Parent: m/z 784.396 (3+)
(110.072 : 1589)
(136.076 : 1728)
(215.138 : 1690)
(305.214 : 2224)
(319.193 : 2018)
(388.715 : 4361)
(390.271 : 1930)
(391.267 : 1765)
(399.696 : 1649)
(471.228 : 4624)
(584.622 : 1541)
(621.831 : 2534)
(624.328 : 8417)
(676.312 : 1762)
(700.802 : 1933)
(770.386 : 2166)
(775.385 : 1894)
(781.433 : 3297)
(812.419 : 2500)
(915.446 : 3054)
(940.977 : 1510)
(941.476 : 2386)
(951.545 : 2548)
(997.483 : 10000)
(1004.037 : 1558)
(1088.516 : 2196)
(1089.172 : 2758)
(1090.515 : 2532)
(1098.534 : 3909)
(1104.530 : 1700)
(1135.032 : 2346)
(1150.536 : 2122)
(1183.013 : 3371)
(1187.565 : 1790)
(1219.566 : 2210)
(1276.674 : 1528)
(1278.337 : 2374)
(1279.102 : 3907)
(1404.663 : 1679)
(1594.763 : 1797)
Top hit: (+304.21)-RAEDGSVIDYELIDQD(-18.01)AR
P(correct): 0.35
Competing matches: other (0.65)
Peaks accounted for: 471.228 is y4, 812.419 is y7, 941.476 is y8, 1104.530 is y9, 1219.566 is y10, 388.715 is b4^2, 624.328 is b9^2, 770.386 is b11^2, 940.977 is b14^2, 136.076 is Y immonium, 305.214 is cleaved tag

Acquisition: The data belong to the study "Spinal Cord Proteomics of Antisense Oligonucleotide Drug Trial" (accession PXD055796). Sample: Homo sapiens. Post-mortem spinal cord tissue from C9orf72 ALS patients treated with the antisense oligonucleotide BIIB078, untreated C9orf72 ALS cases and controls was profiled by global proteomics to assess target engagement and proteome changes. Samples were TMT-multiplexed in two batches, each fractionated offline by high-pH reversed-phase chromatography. Conditions of this sample: run type: fraction series; material: spinal cord tissue; extract: high-pH reversed-phase peptide fraction; fraction: 43. The protein sample was treated with trypsin for digestion. The spectra come from Orbitrap Astral, and fragmentation was by HCD.